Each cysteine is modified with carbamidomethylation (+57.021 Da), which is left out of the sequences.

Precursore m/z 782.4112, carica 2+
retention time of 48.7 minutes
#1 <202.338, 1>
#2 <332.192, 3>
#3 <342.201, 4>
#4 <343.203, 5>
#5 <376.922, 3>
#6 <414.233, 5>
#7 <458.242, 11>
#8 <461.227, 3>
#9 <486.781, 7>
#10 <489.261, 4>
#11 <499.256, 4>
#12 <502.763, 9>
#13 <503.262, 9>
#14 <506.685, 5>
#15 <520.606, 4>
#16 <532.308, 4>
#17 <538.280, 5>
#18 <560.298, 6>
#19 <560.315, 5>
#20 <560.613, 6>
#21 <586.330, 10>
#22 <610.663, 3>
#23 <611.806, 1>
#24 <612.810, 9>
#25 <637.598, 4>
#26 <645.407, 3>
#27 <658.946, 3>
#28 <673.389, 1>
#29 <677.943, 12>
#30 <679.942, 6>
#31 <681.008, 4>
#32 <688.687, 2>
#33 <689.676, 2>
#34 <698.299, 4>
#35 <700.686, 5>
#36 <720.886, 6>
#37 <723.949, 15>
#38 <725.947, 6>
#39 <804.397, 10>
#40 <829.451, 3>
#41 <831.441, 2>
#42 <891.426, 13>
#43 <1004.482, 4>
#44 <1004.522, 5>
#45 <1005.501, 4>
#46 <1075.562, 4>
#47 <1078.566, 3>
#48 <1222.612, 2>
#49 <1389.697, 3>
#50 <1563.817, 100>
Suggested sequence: DLLFALSSMKPADR
ID confidence: 99%
Close rivals: nothing close
Elemental formula: C69H114N18O21S | Precursor error: -3.1 ppm | Explained intensity: 58% | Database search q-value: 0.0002 | Protein's organism: Caulobacter vibrioides | Specificity: one end was not made by the enzyme | Order taken from the database: D1-L3, S8-M9, P11-D13
Peak annotations:
mz,ion
342.201,b3
458.242,y4
489.261,b4
502.763,y9++
503.262,y9++ M+1
532.308,a5
538.280,y10++
560.315,b5
586.330,y5
611.806,y11++
673.389,b6
804.397,y7
829.451,b8-H2O
891.426,y8
1004.522,y9
1075.562,y10
1222.612,y11
1389.697,b13
1563.817,precursor

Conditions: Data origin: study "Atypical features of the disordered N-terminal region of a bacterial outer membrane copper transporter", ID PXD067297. The biological material was derived from Caulobacter vibrioides NA1000. Recorded for this sample: strain: NA1000; medium: PYE. Protein cleavage by trypsin. Data acquired on timsTOF Pro.